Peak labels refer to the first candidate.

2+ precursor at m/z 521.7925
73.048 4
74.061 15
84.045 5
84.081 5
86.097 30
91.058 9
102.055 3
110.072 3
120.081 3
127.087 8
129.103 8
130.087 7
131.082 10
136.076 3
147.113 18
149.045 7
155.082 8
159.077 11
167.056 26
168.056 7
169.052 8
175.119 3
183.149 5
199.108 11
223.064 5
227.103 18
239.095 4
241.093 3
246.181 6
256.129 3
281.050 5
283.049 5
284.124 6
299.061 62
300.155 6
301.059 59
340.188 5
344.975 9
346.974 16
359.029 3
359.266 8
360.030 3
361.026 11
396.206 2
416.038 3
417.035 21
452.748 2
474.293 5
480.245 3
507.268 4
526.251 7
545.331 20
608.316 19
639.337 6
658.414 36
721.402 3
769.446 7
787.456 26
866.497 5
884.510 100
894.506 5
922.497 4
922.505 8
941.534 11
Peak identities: 884.510 y8 | 658.414 y6 | 86.097 imm. L/I | 787.456 y7 | 545.331 y5 | 147.113 y1 | 227.103 int(PE) | 74.061 a1 | 199.108 int(PE-CO) | 941.534 y9 | 159.077 b2 | 131.082 a2 | 155.082 int(GP) | 127.087 int(GP-CO) | 359.266 y3 | 129.103 y1-H2O | 526.251 int(PELAD) | 130.087 y1-NH3 | 769.446 y7-H2O | 639.337 int(PELADL) | 300.155 int(LAD) | 284.124 int(GPE) | 246.181 y2 | 84.045 imm. E-H2O | 866.497 y8-H2O | 340.188 int(PEL) | 84.081 imm. K-NH3 | 474.293 y4 | 102.055 imm. E | 256.129 b3 | 480.245 b5-H2O
Peptide: TGPELADLVK
ID confidence: high, 99%
PTMs: none
Chemical formula: C46H79N11O16
Calculated monoisotopic mass: 1041.5706 Da
Precursor mass error: -0.2 ppm
Bonds covered: 9 of 9
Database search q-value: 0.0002
Observed mass: 1041.570 Da

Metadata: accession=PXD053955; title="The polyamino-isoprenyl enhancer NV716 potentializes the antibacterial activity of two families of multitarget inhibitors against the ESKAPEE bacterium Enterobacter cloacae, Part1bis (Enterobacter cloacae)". This sample is of Enterobacter cloacae origin. Sample details: strain: ATCC 23355; material: cell lysate; extract: streptavidin enrichment of click-labelled proteins. The sample was digested using trypsin. For these measurements the instrument was Q Exactive Plus. Charge deconvolution was applied to those fragments whose charge was readable.